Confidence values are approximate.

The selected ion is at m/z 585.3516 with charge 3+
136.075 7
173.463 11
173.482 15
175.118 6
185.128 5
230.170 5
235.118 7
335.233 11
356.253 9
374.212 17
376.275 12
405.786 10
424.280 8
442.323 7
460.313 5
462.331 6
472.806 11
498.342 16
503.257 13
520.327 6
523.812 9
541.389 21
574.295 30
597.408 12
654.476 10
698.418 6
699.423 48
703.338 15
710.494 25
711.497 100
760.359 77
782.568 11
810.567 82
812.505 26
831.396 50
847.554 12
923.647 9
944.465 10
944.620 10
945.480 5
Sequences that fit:
1. [+229.1629]-VLVLGVLAGEAEAAGR	high
Chemical formula: C75[13C]4H137N20[15N]O23
Precursor mass error: +1.6 ppm
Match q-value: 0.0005
Order not shown by the fragments: V1-L2, A13-G15
Assignments: {"y1": 175.118, "internal-LA": 185.128, "whole tag": 230.170, "y4": 374.212, "b2": 442.323, "y5": 503.257, "b3": 541.389, "y6": 574.295, "b4": 654.476, "y7": 703.338, "b5": 711.497, "y8": 760.359, "a6": 782.568, "b6": 810.567, "y9": 831.396, "b7": 923.647}

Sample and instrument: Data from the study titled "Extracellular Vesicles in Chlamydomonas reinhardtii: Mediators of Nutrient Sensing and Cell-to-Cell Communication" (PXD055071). Species of origin: Chlamydomonas reinhardtii. Conditions of this sample: material: extracellular vesicles from culture medium. Digestion protease: trypsin. Precursors were fragmented using HCD; instrument: Orbitrap Fusion.